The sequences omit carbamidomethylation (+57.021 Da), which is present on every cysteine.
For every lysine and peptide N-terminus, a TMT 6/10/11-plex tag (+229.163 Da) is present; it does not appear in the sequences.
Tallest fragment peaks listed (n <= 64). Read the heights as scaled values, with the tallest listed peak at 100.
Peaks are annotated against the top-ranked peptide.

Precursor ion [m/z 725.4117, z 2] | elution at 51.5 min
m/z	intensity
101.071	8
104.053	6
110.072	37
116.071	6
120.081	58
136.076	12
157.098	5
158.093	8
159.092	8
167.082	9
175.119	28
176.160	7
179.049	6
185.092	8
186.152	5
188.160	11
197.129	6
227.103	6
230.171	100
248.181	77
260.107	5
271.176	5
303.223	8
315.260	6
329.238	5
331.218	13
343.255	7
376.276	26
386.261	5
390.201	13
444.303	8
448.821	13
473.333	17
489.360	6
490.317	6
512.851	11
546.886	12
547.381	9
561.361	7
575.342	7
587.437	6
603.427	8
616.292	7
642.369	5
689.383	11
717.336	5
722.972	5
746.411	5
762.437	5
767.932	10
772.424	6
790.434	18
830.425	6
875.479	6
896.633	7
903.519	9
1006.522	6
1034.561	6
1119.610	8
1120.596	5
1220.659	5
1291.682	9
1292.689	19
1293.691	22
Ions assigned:
| m/z | ion |
|---|---|
| 230.171 | intact tag |
| 175.119 | y1 |
| 790.434 | b5 |
| 331.218 | b1 |
| 689.383 | b4 |
| 903.519 | b6 |
| 303.223 | a1 |
| 101.071 | immonium Q |
| 444.303 | b2 |
| 158.093 | y1-NH3 |
| 1119.610 | y9 |
| 575.342 | b3 |
| 1006.522 | y8 |
| 772.424 | b5-H2O |
| 104.053 | immonium M |
| 1034.561 | b7 |
| 875.479 | y7 |
| 762.437 | a5 |
| 271.176 | y2-NH3 |
Best hit: TLMNTIMQLR (confidence 0.99)
Mods: only the fixed ones
Molecular formula: C59[13C]4H113N16[15N]O17S2
Precursor error: +2.9 ppm
Matched intensity: 33%
Bond coverage: 8 of 9
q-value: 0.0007
Stretches of unproven order: Q8-L9

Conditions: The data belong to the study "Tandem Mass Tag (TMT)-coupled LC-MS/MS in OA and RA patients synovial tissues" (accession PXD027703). Taxon: Homo sapiens. Conditions of this sample: run type: fraction series; material: synovial tissue; mixed groups: rheumatoid arthritis pools and osteoarthritis pools; extract: high pH reversed-phase peptide fraction. The protease here was trypsin. MS2 spectra: HCD, acquired on Q Exactive.